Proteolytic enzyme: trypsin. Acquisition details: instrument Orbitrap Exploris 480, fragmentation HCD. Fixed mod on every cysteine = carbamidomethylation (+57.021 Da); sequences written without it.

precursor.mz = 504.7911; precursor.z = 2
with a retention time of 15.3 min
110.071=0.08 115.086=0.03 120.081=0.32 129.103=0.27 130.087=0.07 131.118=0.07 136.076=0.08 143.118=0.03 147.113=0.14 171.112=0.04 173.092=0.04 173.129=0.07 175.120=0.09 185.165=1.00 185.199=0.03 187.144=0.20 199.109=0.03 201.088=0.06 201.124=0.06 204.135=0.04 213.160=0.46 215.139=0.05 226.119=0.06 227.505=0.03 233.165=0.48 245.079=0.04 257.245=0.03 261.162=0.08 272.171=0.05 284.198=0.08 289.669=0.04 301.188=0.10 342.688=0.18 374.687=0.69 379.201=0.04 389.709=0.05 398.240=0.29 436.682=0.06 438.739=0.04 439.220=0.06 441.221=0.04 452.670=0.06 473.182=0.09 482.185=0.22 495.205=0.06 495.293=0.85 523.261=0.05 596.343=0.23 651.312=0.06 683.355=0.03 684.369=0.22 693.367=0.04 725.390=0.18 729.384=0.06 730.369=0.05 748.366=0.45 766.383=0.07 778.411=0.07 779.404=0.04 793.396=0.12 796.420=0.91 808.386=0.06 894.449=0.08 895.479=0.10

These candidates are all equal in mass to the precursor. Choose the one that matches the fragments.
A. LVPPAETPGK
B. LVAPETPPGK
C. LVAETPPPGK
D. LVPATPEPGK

C, i.e. LVAETPPPGK. Per candidate, the matched b and y ions number 6 for A, 9 for B, 11 for C and 6 for D.

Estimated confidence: almost certain, 99%
Peaks accounted for: {"y1-H2O": 129.10, "y1-NH3": 130.09, "int(VA-CO)": 143.12, "y1": 147.11, "int(VA)": 171.11, "int(AE-CO)": 173.09, "a2": 185.17, "int(TP)": 199.11, "int(AE)": 201.09, "y2": 204.14, "b2": 213.16, "b3": 284.20, "y6-H2O 2+": 289.67, "y3": 301.19, "y8-H2O 2+": 389.71, "y4": 398.24, "y5": 495.29, "y6": 596.34, "y7": 725.39, "y8-H2O": 778.41, "y8-NH3": 779.40, "y8": 796.42, "y9": 895.48}